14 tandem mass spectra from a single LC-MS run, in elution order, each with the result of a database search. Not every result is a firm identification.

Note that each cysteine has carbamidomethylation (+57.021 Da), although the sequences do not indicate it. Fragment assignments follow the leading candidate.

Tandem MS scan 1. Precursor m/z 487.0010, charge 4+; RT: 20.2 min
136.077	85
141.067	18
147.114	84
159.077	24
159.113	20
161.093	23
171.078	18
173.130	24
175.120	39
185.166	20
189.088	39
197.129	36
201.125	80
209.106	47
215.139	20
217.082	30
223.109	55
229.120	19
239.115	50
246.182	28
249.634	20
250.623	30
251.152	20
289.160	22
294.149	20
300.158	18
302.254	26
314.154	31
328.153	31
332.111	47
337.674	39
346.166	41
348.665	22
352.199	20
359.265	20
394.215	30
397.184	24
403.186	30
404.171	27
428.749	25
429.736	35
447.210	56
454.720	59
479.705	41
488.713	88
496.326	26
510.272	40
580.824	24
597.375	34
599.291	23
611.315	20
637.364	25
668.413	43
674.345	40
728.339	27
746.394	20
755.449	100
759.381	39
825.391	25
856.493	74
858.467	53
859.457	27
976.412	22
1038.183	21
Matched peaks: y1 (147.11) | y2 (246.18) | y3 (359.27) | y4 (496.33) | y5 (597.38) | y6 (668.41) | y7 (755.45) | y8 (856.49) | y8 2+ (428.75) | b2 (209.11) | b3 (346.17) | b4 (447.21) | b9 (976.41) | b9 2+ (488.71) | b3-H2O (328.15) | b6-H2O 2+ (314.15) | b9-H2O 2+ (479.71) | int. TPT (300.16) | int. SED (332.11) | int. THI (352.20) | int. SATH (397.18)
Candidate sequences:
  AHHTPTSEDLTSATHIVK, secure, 99%
Modified residues: none | Precursor mass error: +2.5 ppm | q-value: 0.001 | Precursor neutral mass: 1943.975 Da | Termini: one end was not made by the enzyme

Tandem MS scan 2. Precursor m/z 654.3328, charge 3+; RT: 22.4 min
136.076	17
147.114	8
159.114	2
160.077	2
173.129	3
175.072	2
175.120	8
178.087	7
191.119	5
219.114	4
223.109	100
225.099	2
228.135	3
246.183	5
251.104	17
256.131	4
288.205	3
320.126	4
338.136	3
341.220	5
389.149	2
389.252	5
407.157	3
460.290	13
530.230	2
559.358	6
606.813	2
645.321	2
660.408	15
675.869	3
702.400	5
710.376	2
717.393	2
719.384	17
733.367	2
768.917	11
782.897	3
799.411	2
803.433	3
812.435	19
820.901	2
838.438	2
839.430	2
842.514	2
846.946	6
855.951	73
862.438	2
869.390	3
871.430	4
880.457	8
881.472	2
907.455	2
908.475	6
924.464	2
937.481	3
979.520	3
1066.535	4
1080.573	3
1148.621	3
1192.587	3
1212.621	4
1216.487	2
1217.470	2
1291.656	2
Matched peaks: y1 (175.12) | y11 (1212.62) | y11 2+ (606.81) | y15 2+ (820.90) | y16 2+ (871.43) | b2 (219.11) | y11-CH4SO (1148.62) | y16-CH4SO 2+ (839.43) | a2 (191.12)
Candidate sequences:
  FATGFSHPLTQSAVM[+15.9949]GHR with an M+1 precursor, outside chance, 30%
  another sequence or form, favoured, 70%
Precursor neutral mass: 1959.977 Da (M+1 peak)

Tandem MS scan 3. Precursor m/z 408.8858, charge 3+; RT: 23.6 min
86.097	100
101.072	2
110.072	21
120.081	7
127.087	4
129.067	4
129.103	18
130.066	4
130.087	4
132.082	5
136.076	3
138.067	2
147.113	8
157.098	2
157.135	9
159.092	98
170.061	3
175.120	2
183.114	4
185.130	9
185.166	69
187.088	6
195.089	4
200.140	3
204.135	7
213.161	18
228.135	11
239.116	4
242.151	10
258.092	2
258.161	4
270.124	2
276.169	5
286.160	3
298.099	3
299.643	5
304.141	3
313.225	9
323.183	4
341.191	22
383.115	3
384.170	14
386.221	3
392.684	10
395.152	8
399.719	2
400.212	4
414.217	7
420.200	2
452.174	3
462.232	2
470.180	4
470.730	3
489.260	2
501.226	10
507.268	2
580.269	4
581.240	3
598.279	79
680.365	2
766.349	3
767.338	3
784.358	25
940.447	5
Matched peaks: y1 (147.11) | y2 (204.14) | y3 (341.19) | y4 (501.23) | y5 (598.28) | y5 2+ (299.64) | y6 (784.36) | y6 2+ (392.68) | y8 (940.45) | y8 2+ (470.73) | b2 (213.16) | y1-H2O (129.10) | y1-NH3 (130.09) | y3-H2O (323.18) | y6-NH3 (767.34) | y6-NH3 2+ (384.17) | a2 (185.17) | int. AG-CO (101.07) | int. AG (129.07) | int. GV (157.10) | int. LA-CO (157.14) | int. LA (185.13) | int. HG (195.09) | int. AGV (228.14) | int. LAG (242.15) | int. PC (258.09) | int. CH (298.10) | int. PCH (395.15) | int. AGVW (414.22) | int. PCHG (452.17) | imm L/I (86.10) | imm H (110.07) | imm W (159.09)
Candidate sequences:
  VLAGVWPCHGK with an M+1 precursor, secure, 99%
Modified residues: only the fixed ones | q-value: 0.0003 | Precursor neutral mass: 1223.636 Da (M+1 peak)

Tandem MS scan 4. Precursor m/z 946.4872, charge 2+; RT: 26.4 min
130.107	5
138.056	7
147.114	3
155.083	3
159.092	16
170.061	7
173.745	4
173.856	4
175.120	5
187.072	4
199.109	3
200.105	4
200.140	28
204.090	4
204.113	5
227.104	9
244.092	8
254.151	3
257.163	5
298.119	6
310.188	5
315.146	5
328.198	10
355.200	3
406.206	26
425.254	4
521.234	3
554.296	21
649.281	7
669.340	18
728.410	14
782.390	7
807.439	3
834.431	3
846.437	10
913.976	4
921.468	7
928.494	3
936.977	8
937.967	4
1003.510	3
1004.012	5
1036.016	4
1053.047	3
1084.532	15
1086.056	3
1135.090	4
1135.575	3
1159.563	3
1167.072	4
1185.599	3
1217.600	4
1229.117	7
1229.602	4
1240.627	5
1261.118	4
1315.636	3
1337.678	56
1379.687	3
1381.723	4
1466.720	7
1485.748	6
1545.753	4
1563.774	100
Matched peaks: y1 (175.12) | y4 (406.21) | y5 (521.23) | y8 (834.43) | y9 (921.47) | y10 (1084.53) | y12 (1240.63) | y13 (1337.68) | y13 2+ (669.34) | y14 (1466.72) | y15 (1563.77) | y15 2+ (782.39) | y16 2+ (846.44) | b3 (200.11) | b4 (328.20) | b5 (425.25) | b6 (554.30) | b9 (807.44) | y15-H2O (1545.75) | b4-H2O (310.19) | precursor-H2O 2+ (936.98) | int. PG (155.08) | int. PE-CO (199.11) | int. AK (200.14) | int. PE (227.10) | int. PGV (254.15) | int. GAK (257.16) | int. KPE (355.20)
Candidate sequences:
  AGAKPEPGVYSSLLDSGSR with an M+1 precursor, secure, 99%
Modified residues: none | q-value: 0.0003 | Precursor neutral mass: 1890.960 Da (M+1 peak)

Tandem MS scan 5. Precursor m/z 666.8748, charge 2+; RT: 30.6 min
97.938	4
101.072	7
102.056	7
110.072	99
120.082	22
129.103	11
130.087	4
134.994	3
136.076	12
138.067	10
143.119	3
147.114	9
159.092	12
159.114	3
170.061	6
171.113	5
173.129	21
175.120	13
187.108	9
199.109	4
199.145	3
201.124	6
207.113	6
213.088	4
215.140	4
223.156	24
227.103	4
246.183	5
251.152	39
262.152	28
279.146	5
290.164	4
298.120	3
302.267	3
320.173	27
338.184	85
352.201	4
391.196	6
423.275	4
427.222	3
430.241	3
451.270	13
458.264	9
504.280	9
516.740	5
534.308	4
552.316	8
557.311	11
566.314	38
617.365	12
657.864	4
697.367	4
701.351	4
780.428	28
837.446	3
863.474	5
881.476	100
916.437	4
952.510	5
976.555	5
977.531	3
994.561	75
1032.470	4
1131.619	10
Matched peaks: y1 (175.12) | y2 (262.15) | y3 (391.20) | y4 (504.28) | y5 (617.37) | y6 (780.43) | y7 (881.48) | y8 (994.56) | y9 (1131.62) | y9 2+ (566.31) | b2 (201.12) | b3 (338.18) | b4 (451.27) | b5 (552.32) | y7-H2O (863.47) | y8-H2O (976.56) | y8-NH3 (977.53) | y9-H2O 2+ (557.31) | b3-H2O (320.17) | b5-H2O (534.31) | b6-H2O (697.37) | a2 (173.13) | a4 (423.28) | precursor-NH3 2+ (657.86) | int. LT (215.14) | int. LH-CO (223.16) | int. LH (251.15) | int. HLT (352.20) | imm E (102.06) | imm H (110.07) | imm Y (136.08)
Candidate sequences:
  SLHLTYLLESR with an M+1 precursor, secure, 99%
Modified residues: none | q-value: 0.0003 | Precursor neutral mass: 1331.735 Da (M+1 peak)

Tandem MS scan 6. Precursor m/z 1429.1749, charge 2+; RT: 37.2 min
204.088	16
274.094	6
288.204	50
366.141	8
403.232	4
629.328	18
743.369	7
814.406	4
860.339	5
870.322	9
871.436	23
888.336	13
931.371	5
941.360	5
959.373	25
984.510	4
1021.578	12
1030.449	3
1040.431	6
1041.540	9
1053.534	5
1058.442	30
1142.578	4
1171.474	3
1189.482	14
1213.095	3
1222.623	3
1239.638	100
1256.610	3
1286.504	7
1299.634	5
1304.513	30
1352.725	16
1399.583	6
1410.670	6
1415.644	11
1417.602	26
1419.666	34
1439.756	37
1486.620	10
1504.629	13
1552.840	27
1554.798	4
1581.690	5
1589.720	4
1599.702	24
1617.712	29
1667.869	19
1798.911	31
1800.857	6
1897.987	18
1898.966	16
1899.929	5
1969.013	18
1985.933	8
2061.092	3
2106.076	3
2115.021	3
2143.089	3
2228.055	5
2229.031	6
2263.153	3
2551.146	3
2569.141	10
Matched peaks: y2 (288.20) | y3 (403.23) | y5 (629.33) | y6 (743.37) | y7 (814.41) | y8 (871.44) | y9 (984.51) | y10 (1041.54) | y11 (1142.58) | y12 (1239.64) | y13 (1352.73) | y14 (1439.76) | y15 (1552.84) | y16 (1667.87) | y17 (1798.91) | y18 (1897.99) | y19 (1969.01) | y20 (2106.08) | y20 2+ (1053.53) | y26 2+ (1299.63) | b9 (888.34) | b10 (959.37) | b11 (1058.44) | b12 (1189.48) | b13 (1304.51) | b14 (1417.60) | b15 (1504.63) | b16 (1617.71) | b20 (1985.93) | b26 (2569.14) | y12-NH3 (1222.62) | b9-H2O (870.32) | b10-H2O (941.36) | b11-H2O (1040.43) | b12-H2O (1171.47) | b13-H2O (1286.50) | b14-H2O (1399.58) | b15-H2O (1486.62) | b16-H2O (1599.70) | b26-H2O (2551.15) | a9 (860.34) | a11 (1030.45) | a16 (1589.72) | precursor-H2O 2+ (1419.67)
Candidate sequences:
  EESSSGSSHAVMDISLPTGIGANPEDLR with an M+1 precursor, secure, 99%
Modified residues: none | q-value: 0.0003 | Precursor neutral mass: 2856.335 Da (M+1 peak)

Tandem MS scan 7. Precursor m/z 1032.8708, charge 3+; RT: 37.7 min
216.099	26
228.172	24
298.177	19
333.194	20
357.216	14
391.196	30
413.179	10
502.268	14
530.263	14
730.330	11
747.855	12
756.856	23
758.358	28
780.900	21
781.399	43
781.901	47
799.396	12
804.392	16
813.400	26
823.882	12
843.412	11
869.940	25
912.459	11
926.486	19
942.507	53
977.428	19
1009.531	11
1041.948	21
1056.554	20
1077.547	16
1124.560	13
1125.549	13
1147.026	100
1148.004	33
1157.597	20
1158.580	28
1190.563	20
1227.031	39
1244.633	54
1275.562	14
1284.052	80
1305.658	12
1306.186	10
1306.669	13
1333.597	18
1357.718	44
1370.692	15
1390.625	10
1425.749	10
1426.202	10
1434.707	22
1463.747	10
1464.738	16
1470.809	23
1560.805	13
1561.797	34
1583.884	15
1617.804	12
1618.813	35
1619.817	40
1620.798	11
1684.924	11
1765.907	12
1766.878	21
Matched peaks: y2 (333.19) | y8 (942.51) | y9 (1056.55) | y10 (1157.60) | y11 (1244.63) | y12 (1357.72) | y13 (1470.81) | y14 (1583.88) | y15 (1684.92) | y23 2+ (1305.66) | y25 2+ (1434.71) | b2 (228.17) | b3 (357.22) | b6 (730.33) | b7 (843.41) | b13 2+ (756.86) | b14 2+ (813.40) | b15 2+ (869.94) | b16 2+ (926.49) | b19 2+ (1077.55) | y25-NH3 2+ (1426.20) | b13-H2O 2+ (747.86) | b14-H2O 2+ (804.39)
Candidate sequences:
  VKEEEDLSLCAHTLILSTNPEAQALWK with an M+1 precursor, secure, 99%
Modified residues: only the fixed ones | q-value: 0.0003 | Precursor neutral mass: 3095.591 Da (M+1 peak)

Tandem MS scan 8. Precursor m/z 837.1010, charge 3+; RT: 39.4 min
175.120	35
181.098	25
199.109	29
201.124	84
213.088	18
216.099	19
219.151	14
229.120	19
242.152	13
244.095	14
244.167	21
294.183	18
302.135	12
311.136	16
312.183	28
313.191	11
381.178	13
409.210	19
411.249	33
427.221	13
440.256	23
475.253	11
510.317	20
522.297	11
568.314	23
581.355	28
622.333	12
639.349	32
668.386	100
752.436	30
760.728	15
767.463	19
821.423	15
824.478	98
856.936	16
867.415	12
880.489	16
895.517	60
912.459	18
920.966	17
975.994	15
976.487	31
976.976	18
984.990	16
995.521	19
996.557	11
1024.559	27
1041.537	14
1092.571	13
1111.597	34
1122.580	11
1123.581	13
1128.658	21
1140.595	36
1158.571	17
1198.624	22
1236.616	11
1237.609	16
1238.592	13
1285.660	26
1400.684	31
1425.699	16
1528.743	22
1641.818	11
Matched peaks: y1 (175.12) | y2 (312.18) | y3 (411.25) | y4 (510.32) | y5 (581.36) | y6 (668.39) | y7 (767.46) | y8 (824.48) | y9 (895.52) | y10 (1024.56) | y11 (1111.60) | y12 (1198.62) | y13 (1285.66) | y14 (1400.68) | y15 (1528.74) | y16 (1641.82) | y16 2+ (821.42) | y17 2+ (856.94) | y18 2+ (920.97) | y19 2+ (984.99) | y20 2+ (1041.54) | y22 2+ (1140.60) | y22 3+ (760.73) | b2 (229.12) | b4 (427.22) | y18-NH3 2+ (912.46) | y19-H2O 2+ (975.99) | y19-NH3 2+ (976.49) | b4-H2O (409.21) | b5-H2O (522.30) | a2 (201.12) | int. PT-H2O (181.10) | int. PT (199.11) | int. QD-CO (216.10) | int. LQ (242.15) | int. QD (244.10) | int. QAL (313.19) | int. PTLQ (440.26) | int. PTLQQ (568.31) | int. PTLQQA (639.35)
Candidate sequences:
  DLPTLQQALQDSSSEAGVSAVVHR with an M+1 precursor, secure, 99%
Modified residues: none | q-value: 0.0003 | Precursor neutral mass: 2508.281 Da (M+1 peak)

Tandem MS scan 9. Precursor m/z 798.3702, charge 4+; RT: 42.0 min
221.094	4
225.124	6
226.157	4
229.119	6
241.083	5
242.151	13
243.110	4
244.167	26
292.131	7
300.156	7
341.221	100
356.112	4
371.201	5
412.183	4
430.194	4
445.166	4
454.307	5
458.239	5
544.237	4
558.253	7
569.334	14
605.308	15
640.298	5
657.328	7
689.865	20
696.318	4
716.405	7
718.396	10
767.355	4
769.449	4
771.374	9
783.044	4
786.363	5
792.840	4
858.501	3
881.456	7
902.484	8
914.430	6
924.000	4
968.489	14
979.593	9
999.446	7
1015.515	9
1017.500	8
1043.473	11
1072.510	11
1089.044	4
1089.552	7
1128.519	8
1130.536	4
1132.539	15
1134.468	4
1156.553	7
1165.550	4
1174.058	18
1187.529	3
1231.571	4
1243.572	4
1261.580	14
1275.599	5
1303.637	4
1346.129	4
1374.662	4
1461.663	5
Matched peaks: y3 (371.20) | y4 (458.24) | y5 (605.31) | y6 (718.40) | y7 (881.46) | y8 (968.49) | y9 (1128.52) | y10 (1275.60) | y12 (1461.66) | y19 2+ (1174.06) | y19 3+ (783.04) | y20 2+ (1231.57) | b2 (242.15) | y19-NH3 2+ (1165.55) | b2-NH3 (225.12)
Candidate sequences:
  LQEEDLDPEFREQVADFCSYIFSHSK with an M+1 precursor, probable, 90%
Modified residues: only the fixed ones | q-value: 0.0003 | Precursor neutral mass: 3189.452 Da (M+1 peak)

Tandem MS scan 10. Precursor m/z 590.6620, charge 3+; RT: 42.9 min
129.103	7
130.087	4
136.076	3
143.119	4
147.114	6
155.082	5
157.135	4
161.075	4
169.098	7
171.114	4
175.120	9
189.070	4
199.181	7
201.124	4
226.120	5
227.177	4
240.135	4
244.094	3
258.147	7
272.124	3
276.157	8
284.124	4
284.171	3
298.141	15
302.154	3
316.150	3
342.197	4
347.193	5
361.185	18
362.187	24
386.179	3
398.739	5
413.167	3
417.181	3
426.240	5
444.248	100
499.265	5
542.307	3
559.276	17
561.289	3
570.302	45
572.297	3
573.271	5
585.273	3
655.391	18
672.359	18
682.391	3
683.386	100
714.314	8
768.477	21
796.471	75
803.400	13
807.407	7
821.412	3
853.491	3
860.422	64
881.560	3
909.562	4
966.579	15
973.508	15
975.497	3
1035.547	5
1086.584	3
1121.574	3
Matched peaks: y1 (147.11) | y2 (276.16) | y3 (347.19) | y4 (444.25) | y5 (559.28) | y6 (672.36) | y7 (803.40) | y8 (860.42) | y9 (973.51) | y10 (1086.58) | b3 (386.18) | b4 (499.27) | b5 (570.30) | b6 (683.39) | b6 2+ (342.20) | b7 (796.47) | b7 2+ (398.74) | b8 (909.56) | b9 (966.58) | y1-H2O (129.10) | y1-NH3 (130.09) | y2-H2O (258.15) | y4-H2O (426.24) | a5 (542.31) | a6 (655.39) | a7 (768.48) | a8 (881.56) | int. LG-CO (143.12) | int. GM-CO (161.08) | int. PA (169.10) | int. LG (171.11) | int. GM (189.07) | int. IL-CO (199.18) | int. IL (227.18) | int. DPA (284.12) | int. PAE (298.14) | int. LGM (302.15) | int. DPAE (413.17) | int. GMLD (417.18)
Candidate sequences:
  NRDLAILLGMLDPAEK with an M+1 precursor, secure, 99%
Modified residues: none | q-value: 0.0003 | Precursor neutral mass: 1768.964 Da (M+1 peak)

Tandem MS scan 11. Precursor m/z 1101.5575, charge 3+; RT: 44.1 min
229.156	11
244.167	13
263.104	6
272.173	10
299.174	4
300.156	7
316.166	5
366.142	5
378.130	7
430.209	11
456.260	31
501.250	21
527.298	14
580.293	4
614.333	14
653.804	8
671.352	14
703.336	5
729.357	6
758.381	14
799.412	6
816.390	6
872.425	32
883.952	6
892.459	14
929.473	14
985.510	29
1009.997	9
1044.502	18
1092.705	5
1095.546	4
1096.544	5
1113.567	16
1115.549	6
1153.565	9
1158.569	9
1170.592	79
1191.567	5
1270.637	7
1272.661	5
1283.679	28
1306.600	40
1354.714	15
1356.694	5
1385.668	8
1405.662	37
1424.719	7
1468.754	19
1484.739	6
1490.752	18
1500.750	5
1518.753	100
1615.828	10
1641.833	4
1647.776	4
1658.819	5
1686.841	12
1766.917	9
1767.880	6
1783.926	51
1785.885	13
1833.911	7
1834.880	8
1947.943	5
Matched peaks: y2 (272.17) | y4 (456.26) | y5 (527.30) | y6 (614.33) | y7 (671.35) | y8 (758.38) | y9 (872.43) | y10 (985.51) | y11 (1113.57) | y12 (1170.59) | y13 (1283.68) | y14 (1354.71) | y15 (1468.75) | y18 (1783.93) | y18 2+ (892.46) | b6 (729.36) | b7 (816.39) | b8 (929.47) | b9 (1044.50) | b10 (1191.57) | b11 (1306.60) | b11 2+ (653.80) | b12 (1405.66) | b12 2+ (703.34) | b13 (1518.75) | b15 (1686.84) | b16 (1833.91) | b17 (1947.94) | b18 2+ (1010.00) | b23 2+ (1272.66) | y11-NH3 (1096.54) | y12-NH3 (1153.57) | y18-NH3 2+ (883.95) | b13-H2O (1500.75) | b14-H2O 2+ (799.41) | a13 (1490.75) | precursor-NH3 3+ (1095.55) | int. DF (263.10) | int. NAL (299.17) | int. PAF (316.17) | int. DFD (378.13) | int. PAFN (430.21) | int. PAFNA (501.25)
Candidate sequences:
  SRELNESIDFDVLPAFNALGQLNSGSAPSPR with an M+1 precursor, secure, 99%
Modified residues: none | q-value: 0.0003 | Precursor neutral mass: 3301.651 Da (M+1 peak)

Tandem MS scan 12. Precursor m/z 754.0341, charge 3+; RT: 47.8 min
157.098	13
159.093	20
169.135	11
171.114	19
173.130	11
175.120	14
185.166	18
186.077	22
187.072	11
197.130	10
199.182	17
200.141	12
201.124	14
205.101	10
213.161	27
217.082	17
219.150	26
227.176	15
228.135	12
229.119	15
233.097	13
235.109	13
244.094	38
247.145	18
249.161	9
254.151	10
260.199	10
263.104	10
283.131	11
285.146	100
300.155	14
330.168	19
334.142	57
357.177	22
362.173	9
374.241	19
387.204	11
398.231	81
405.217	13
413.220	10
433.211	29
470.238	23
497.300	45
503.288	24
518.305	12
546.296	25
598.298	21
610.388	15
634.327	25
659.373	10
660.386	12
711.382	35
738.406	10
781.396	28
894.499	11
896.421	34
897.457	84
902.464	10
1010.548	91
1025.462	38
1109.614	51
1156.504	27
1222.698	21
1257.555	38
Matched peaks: y2 (260.20) | y3 (374.24) | y4 (503.29) | y5 (634.33) | y6 (781.40) | y7 (896.42) | y8 (1025.46) | y9 (1156.50) | y10 (1257.56) | b2 (187.07) | b3 (334.14) | b4 (433.21) | b5 (546.30) | b6 (659.37) | b8 (902.46) | a4 (405.22) | int. LDQ (357.18) | int. DFV (362.17)
Candidate sequences:
  ADFVLLDQVTMEDFMENLK with an M+2 precursor, secure, 99%
Modified residues: none | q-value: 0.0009 | Precursor neutral mass: 2259.080 Da (M+2 peak)

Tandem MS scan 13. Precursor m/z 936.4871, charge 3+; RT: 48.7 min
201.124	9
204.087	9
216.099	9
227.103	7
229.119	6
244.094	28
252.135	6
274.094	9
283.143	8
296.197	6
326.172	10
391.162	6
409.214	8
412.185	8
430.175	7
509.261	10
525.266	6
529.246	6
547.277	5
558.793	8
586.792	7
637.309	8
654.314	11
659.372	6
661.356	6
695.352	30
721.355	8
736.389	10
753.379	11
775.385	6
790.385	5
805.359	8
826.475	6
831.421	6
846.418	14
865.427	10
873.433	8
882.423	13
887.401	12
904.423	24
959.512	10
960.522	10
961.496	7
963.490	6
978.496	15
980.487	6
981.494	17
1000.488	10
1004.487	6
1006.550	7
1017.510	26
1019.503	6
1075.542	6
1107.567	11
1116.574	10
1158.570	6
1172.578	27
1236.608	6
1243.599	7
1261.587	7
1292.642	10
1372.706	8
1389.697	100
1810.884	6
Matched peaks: y3 (409.21) | y5 (637.31) | y6 (736.39) | y7 (865.43) | y9 (1107.57) | y11 (1292.64) | y12 (1389.70) | y12 2+ (695.35) | b3 (430.18) | b4 (529.25) | b6 (805.36) | b7 (904.42) | b8 (1017.51) | b9 (1116.57) | y8-H2O (960.52) | y8-NH3 (961.50) | b7-NH3 (887.40) | b8-NH3 (1000.49) | b16-H2O (1810.88) | int. VT (201.12) | int. NE-CO (216.10) | int. EV (229.12) | int. NE (244.09) | int. PGQ (283.14) | int. PGQE (412.19) | int. PGQEL (525.27) | int. PGQELE (654.31)
Candidate sequences:
  WNEVFEVIVTSIPGQELEVEVFDK with an M+1 precursor, secure, 99%
Modified residues: none | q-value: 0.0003 | Precursor neutral mass: 2806.439 Da (M+1 peak)

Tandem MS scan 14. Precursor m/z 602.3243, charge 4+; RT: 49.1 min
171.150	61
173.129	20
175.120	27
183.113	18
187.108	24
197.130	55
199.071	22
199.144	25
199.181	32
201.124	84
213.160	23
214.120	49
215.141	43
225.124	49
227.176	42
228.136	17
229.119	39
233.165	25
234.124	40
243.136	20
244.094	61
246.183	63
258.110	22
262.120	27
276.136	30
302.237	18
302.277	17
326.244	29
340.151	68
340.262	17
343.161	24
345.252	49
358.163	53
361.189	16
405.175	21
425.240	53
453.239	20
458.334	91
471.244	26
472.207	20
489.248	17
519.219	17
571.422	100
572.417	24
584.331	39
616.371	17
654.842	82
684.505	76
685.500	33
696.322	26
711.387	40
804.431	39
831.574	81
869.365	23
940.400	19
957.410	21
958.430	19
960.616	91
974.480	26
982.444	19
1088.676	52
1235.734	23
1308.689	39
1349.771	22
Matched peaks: y2 (246.18) | y3 (345.25) | y3 2+ (173.13) | y4 (458.33) | y5 (571.42) | y6 (684.51) | y7 (831.57) | y8 (960.62) | y9 (1088.68) | y10 (1235.73) | y11 (1349.77) | b2 (243.14) | b3 (358.16) | b4 (471.24) | b9 (957.41) | b2-H2O (225.12) | b3-H2O (340.15) | b4-H2O (453.24) | b6-H2O (696.32) | b8-NH3 (869.37) | b9-NH3 (940.40) | a2 (215.14) | int. VV-CO (171.15) | int. VV (199.14) | int. LI-CO (199.18) | int. LD-CO (201.12) | int. LV (213.16) | int. VN (214.12) | int. LI (227.18) | int. IN (228.14) | int. LD (229.12) | int. NF-CO (234.12) | int. NE (244.09) | int. QE (258.11) | int. NF (262.12) | int. FQ (276.14) | int. ILV (326.24) | int. LIL (340.26) | int. DIN (343.16) | int. VNF (361.19) | int. FQE (405.18) | int. DINE (472.21) | int. VNFQ (489.25) | int. NFQE (519.22)
Candidate sequences:
  ELDINEDGAVNFQEFLILVVK with an M+1 precursor, secure, 98%
Modified residues: none | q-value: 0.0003 | Precursor neutral mass: 2405.268 Da (M+1 peak)

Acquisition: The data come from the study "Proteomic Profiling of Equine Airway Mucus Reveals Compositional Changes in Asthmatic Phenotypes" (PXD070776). This one is from Equus caballus. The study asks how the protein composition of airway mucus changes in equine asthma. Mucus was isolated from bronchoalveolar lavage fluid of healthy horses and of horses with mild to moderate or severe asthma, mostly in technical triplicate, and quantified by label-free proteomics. The sample: material: airway mucus from bronchoalveolar lavage fluid; extract: Alcian Blue precipitated mucus pellet, FASP tryptic digest. Protease: trypsin. Fragmentation: HCD; instrument: Q Exactive HF.